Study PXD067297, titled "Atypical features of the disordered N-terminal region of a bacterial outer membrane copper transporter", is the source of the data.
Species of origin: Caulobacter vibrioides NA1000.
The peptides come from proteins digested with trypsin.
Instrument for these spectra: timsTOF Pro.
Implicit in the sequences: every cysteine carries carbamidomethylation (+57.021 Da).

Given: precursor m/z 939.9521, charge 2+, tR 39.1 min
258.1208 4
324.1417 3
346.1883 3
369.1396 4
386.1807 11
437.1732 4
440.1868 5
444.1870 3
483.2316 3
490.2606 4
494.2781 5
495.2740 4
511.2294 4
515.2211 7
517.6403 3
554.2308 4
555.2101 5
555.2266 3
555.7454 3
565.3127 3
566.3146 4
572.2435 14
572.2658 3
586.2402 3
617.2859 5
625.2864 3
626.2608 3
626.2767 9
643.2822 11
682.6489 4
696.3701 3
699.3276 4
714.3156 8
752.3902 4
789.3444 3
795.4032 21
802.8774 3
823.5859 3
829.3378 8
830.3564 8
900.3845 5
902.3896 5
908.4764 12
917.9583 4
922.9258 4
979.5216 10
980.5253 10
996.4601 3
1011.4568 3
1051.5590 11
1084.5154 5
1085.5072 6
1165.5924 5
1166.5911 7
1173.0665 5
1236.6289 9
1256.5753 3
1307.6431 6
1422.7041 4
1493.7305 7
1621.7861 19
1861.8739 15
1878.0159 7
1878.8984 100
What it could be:
* WAQADAADAALTEAGYVR: 99%
Modified residues: none; Chemical formula: C82H123N23O28; Theoretical neutral mass: 1877.8908 Da; Precursor error: -0.6 ppm; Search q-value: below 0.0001; Species: Caulobacter vibrioides; Neutral mass: 1877.890 Da
Peak annotations: 258.1208 [b2] | 386.1807 [b3] | 440.1868 [b4-NH3] | 490.2606 [y9++] | 494.2781 [y4] | 554.2308 [b5-H2O] | 555.2266 [b5-NH3] | 565.3127 [y5] | 572.2435 [b5] | 626.2608 [b6-NH3] | 643.2822 [b6] | 714.3156 [b7] | 795.4032 [y7] | 802.8774 [y16-NH3++] | 829.3378 [b8] | 900.3845 [b9] | 908.4764 [y8] | 979.5216 [y9] | 980.5253 [y9 13C] | 1084.5154 [b11] | 1165.5924 [y11] | 1166.5911 [y11 13C] | 1236.6289 [y12] | 1307.6431 [y13] | 1422.7041 [y14] | 1493.7305 [y15] | 1621.7861 [y16] | 1878.8984 [precursor]